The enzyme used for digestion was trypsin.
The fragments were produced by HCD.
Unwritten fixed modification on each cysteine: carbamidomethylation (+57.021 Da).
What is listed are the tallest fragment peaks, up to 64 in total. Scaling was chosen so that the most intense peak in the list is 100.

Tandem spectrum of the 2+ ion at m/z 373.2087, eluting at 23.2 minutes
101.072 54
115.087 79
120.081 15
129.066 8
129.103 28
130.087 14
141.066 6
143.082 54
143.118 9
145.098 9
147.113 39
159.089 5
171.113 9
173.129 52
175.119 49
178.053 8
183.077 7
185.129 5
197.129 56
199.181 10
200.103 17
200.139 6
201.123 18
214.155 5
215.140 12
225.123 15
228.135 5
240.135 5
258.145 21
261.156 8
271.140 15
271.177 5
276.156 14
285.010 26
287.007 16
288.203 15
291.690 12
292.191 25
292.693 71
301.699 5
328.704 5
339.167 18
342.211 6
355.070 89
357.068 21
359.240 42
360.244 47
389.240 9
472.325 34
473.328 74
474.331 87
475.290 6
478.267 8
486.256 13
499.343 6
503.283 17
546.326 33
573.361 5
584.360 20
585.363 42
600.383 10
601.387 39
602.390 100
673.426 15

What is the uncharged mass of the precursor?
744.403 Da. Working: subtract the proton mass 1.00728 from the m/z, then multiply by 2.

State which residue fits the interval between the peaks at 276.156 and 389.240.
Between the peaks lies a gap of 113.084, matching leucine or isoleucine (L/I), for which the residue mass is 113.084.

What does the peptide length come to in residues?
Residues: 7.

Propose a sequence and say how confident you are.
1) AAVDLEK: high

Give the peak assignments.
a(2) 115.087, b(2) 143.082, y(1) 147.113, y(1)-H2O 129.103, y(2)-H2O 258.145, b(4)-H2O 339.167, y(1)-NH3 130.087, y(2) 276.156, y(4)-H2O 486.256, y(3) 389.240, a(3) 214.155
Likely interfering peptide: AAQLAIR (2+), giving y(1) 175.119, b(3) 271.140, y(2) 288.203, y(3) 359.240, y(4) 472.325, y(5) 600.383